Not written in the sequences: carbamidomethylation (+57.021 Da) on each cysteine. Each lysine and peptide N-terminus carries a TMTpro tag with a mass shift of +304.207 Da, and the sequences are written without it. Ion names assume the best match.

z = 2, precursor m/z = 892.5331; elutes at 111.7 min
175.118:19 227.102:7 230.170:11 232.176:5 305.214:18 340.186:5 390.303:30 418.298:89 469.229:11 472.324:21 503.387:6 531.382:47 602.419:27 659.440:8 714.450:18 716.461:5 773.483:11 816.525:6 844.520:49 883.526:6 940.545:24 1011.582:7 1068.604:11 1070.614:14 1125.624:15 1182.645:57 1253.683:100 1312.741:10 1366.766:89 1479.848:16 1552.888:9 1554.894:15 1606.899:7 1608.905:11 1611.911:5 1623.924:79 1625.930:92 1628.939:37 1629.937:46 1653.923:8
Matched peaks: 175.118 -> y1 +R | 472.324 -> y4 +LAL | 714.450 -> y6 +IE | 940.545 -> y8 +PE | 1011.582 -> y9 +A | 1068.604 -> y10 +G | 1125.624 -> y11 +G | 1182.645 -> y12 +G | 1253.683 -> y13 +A | 1366.766 -> y14 +I | 418.298 -> b1 +L | 531.382 -> b2 +I | 602.419 -> b3 +A | 659.440 -> b4 +G | 716.461 -> b5 +G | 773.483 -> b6 +G | 844.520 -> b7 +A | 1070.614 -> b9 +PE | 1312.741 -> b11 +IE | 390.303 -> a1 | 503.387 -> a2 | 816.525 -> a7 | 883.526 -> precursor-H2O^2 | 227.102 -> int. PE | 340.186 -> int. PEI | 469.229 -> int. PEIE | 305.214 -> whole tag
Suggested sequence: LIAGGGAPEIELALR
Match confidence: 99%
Other possibilities: none close
PTMs: only the fixed ones; Mass error: -0.7 ppm; Intensity explained: 67%; Cleavages seen: 10 of 14; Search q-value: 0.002; Taxon: Homo sapiens; Observed mass: 1783.052 Da; Order not fixed by the main ion series: P8-E9, I10-E11, L12-L14

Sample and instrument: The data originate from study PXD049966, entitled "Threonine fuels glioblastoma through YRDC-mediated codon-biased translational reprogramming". Organism: Homo sapiens. The sample: strain: GSC456; material: glioblastoma stem cells; health: glioblastoma; fraction: 04. The protein sample was treated with trypsin for digestion. Fragment spectra were generated by HCD and measured on Orbitrap Fusion Lumos.